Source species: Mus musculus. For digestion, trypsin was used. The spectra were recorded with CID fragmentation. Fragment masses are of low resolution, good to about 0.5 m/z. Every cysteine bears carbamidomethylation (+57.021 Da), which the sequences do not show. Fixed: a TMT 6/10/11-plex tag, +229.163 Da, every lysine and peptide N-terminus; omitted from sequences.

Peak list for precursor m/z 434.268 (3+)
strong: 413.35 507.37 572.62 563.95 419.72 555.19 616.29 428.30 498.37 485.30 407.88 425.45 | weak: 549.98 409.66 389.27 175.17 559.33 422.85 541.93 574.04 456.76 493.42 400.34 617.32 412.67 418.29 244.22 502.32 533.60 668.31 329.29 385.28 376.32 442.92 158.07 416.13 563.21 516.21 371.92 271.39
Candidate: REGLGGLTLR
Estimated probability: 0.99
Alternatives: nothing close
Share of listed intensity explained: 39% | Cleavages seen: 6 of 9 | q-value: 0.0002 | Observed mass: 1299.782 Da | Residues the ladder does not order: R1-L4
Peak annotations: [(175.17, "y1 +R"), (389.27, "y3 +TL"), (502.32, "y4 +L"), (559.33, "y5 +G"), (616.29, "y6 +G"), (371.92, "b5^2+"), (400.34, "b6^2+ +G"), (456.76, "b7^2+ +L"), (507.37, "b8^2+ +T"), (563.95, "b9^2+ +L"), (158.07, "y1-NH3"), (485.30, "y4-NH3"), (498.37, "b8-H2O^2+ or b2-NH3"), (428.30, "parent-H2O^3+"), (617.32, "y6 M+1")]